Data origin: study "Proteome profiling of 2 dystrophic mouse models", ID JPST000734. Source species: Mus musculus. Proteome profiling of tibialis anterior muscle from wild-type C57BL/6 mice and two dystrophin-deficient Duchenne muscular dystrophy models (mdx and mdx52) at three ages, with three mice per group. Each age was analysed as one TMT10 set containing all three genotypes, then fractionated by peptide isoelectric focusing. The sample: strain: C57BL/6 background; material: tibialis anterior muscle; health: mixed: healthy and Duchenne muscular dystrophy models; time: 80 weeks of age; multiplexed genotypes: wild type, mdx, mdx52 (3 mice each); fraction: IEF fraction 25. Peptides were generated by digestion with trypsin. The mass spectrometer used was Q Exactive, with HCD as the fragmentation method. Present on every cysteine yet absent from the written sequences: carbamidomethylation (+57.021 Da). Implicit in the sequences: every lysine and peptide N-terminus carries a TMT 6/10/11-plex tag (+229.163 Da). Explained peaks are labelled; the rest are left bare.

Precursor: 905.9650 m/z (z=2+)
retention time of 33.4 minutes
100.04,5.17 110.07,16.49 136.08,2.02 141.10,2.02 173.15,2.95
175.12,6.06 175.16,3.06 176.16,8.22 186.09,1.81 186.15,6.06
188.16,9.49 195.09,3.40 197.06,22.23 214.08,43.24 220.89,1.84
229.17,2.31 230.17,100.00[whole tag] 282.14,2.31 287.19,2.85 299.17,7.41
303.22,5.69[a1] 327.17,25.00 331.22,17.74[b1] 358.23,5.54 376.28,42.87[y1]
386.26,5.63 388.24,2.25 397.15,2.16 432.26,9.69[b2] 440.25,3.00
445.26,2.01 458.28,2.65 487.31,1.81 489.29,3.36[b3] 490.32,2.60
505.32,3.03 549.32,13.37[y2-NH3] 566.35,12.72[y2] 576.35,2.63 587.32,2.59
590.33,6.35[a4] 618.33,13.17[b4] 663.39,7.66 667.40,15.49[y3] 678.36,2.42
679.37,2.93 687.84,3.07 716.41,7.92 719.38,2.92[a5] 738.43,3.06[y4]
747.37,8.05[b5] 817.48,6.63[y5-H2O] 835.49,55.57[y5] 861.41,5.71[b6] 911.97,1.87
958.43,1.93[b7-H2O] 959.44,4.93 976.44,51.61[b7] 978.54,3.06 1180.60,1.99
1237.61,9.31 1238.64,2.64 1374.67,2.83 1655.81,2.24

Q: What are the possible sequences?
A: TTGEENDPATW[+3.9949]K
Assignment confidence: probable, 90%

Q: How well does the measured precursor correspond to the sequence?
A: Referenced to the computed m/z of 905.9648, the error is +0.2 ppm.